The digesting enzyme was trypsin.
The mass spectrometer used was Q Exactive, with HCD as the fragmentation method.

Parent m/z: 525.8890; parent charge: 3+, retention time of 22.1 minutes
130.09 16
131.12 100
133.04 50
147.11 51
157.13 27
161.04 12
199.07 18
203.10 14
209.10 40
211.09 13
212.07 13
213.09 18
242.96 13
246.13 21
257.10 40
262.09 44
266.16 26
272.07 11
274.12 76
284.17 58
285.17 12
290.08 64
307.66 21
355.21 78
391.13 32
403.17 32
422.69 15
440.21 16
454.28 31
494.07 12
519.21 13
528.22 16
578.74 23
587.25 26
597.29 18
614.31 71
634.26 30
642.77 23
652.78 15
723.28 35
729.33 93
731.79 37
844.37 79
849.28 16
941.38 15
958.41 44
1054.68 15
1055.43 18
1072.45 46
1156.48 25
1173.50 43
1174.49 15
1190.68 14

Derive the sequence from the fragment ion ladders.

Precursor at m/z 525.8890 and 3+, hence neutral mass 1574.645 Da.

y ladder (C-terminus first), start = water + proton (19.018):
y1 147.11: +128.09 = K
y2 284.17: +137.06 = H
y3 355.21: +71.04 = A
y4 454.28: +99.07 = V
y5 614.31: +160.03 = C(+57.02)
y6 729.33: +115.02 = D
y7 844.37: +115.04 = D
y8 958.41: +114.04 = N
y9 1072.45: +114.04 = N
y10 1173.50: +101.05 = T
The last y ion falls 402.15 short of MH+, which corresponds to a gap, not read here

b-ion series, N-terminus onward, starting at 1.007 (a proton):
b2 274.12: +273.11 = possibly C(+57.02) + L/I, or S + W
b3 403.17: +129.05 = E

So far the sequence reads <273.11>ETNNDDC[Carbamidomethyl]VAHK, with masses in place of the unread parts.

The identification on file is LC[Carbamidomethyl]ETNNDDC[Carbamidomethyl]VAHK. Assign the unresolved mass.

Gap 273.11 -> LC[Carbamidomethyl] (273.115)
The whole peptide comes to 1574.645 Da, against 1574.645 measured.

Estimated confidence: 99%
Marked peaks:
| m/z | ion |
|---|---|
| 130.09 | y1-NH3 |
| 133.04 | Imm-C(cam) |
| 147.11 | y1 |
| 209.10 | internal AH |
| 246.13 | a2 |
| 262.09 | internal C[Carbamidomethyl]E-CO |
| 266.16 | y2-H2O |
| 274.12 | b2 |
| 284.17 | y2 |
| 290.08 | internal C[Carbamidomethyl]E |
| 307.66 | y5^2+ |
| 355.21 | y3 |
| 391.13 | internal C[Carbamidomethyl]ET |
| 403.17 | b3 |
| 422.69 | y7^2+ |
| 454.28 | y4 |
| 528.22 | y9-NH3^2+ |
| 578.74 | y10-NH3^2+ |
| 587.25 | y10^2+ |
| 597.29 | y5-NH3 |
| 614.31 | y5 |
| 642.77 | y11-H2O^2+ |
| 723.28 | y12-NH3^2+ |
| 729.33 | y6 |
| 731.79 | y12^2+ |
| 844.37 | y7 |
| 941.38 | y8-NH3 |
| 958.41 | y8 |
| 1055.43 | y9-NH3 |
| 1072.45 | y9 |
| 1156.48 | y10-NH3 |
| 1173.50 | y10 |